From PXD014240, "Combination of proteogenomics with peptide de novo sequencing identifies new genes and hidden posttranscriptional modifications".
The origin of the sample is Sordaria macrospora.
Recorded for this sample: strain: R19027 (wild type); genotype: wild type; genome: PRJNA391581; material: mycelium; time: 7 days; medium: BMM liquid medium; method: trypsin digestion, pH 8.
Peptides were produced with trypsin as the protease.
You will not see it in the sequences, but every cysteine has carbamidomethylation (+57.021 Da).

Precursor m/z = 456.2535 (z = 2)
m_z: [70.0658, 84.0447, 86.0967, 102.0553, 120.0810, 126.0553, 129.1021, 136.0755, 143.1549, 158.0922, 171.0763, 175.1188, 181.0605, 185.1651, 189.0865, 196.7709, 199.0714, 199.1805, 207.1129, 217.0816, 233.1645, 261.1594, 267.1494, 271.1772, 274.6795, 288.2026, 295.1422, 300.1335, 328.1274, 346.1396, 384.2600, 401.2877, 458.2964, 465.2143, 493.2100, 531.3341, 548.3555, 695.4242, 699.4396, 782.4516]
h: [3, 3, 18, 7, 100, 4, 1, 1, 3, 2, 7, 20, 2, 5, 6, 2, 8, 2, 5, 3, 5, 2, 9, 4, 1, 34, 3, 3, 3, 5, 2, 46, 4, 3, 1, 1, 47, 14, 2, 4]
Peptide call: ESFFILR (99%)
Modified residues: none
Precursor mass error: +1.3 ppm
Bond coverage: 6 of 6
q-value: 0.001
Protein: Actin-related protein 2/3 complex subunit 4 (SMACR_06801, A0A8S8ZJX5)
Protein positions: 99-105
Organism: Sordaria macrospora
Measured neutral mass: 910.492 Da
Stretches of unproven order: none
Fragment matches: 175.1188: y1, 288.2026: y2, 401.2877: y3, 548.3555: y4, 274.6795: y4^2+, 695.4242: y5, 782.4516: y6, 217.0816: b2, 158.0922: y1-17, 271.1772: y2-17, 384.2600: y3-17, 531.3341: y4-17, 199.0714: b2-18, 346.1396: b3-18, 493.2100: b4-18, 102.0553: a1, 189.0865: a2, 233.1645: internal-FI-28, 261.1594: internal-FI, 267.1494: internal-FF-28, 295.1422: internal-FF, 84.0447: E-18 immonium, 86.0967: L/I immonium, 120.0810: F immonium